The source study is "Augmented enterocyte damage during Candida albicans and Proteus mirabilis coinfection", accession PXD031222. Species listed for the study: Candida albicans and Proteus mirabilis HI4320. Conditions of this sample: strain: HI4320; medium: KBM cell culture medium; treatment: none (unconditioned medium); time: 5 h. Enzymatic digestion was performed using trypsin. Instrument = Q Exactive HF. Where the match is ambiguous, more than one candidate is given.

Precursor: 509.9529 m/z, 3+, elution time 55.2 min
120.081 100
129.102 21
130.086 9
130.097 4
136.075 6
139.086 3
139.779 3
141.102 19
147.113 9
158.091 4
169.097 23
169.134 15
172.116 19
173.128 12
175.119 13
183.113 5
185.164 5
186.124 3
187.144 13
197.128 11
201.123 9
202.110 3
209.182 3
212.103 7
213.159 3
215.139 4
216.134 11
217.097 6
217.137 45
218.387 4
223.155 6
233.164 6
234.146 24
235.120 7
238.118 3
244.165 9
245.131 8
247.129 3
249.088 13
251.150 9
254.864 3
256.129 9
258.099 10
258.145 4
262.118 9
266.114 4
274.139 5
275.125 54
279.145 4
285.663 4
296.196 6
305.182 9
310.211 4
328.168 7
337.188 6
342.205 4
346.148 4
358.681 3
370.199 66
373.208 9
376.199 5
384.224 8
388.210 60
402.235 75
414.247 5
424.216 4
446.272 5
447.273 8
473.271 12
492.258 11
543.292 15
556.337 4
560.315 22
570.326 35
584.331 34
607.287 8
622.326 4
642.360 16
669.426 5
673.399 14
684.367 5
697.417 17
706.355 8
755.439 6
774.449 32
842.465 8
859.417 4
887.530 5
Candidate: HHIPVLFNPAPASK (99%)
Formula: C72H110N20O17
Monoisotopic mass: 1526.8358 Da
Bond coverage: 11 of 13
Source protein: Deoxyribokinase (deoK, B4F2S6)
Observed mass: 1526.837 Da
Order not shown by the fragments: P4-V5
Ions assigned:
mz,ion
120.081,immonium F
129.102,y1-18
130.086,y1-17
141.102,int. PA-28
147.113,y1
169.097,int. PA
169.134,int. PV-28
185.164,int. VL-28
197.128,int. PV
212.103,int. NP
213.159,int. VL
216.134,y2-18
223.155,int. HI-28
234.146,y2
238.118,int. PAS-18
247.129,a2
251.150,int. HI
256.129,int. PAS
262.118,int. FN
275.125,b2
285.663,y6^2+
305.182,y3
310.211,int. IPV
337.188,int. PAPA
370.199,b3-18
384.224,y4-18
388.210,b3
402.235,y4
424.216,int. PAPAS
447.273,int. HIPV
473.271,y5
556.337,a5
570.326,y6
584.331,b5
684.367,y7
697.417,b6
Likely interfering peptide: MLTINATVR, charge 2, m/z 509.79; its peaks: y1 175.119, b2 245.131, y4 446.272, y5 560.315, y6 673.399, y7 774.449, y8 887.530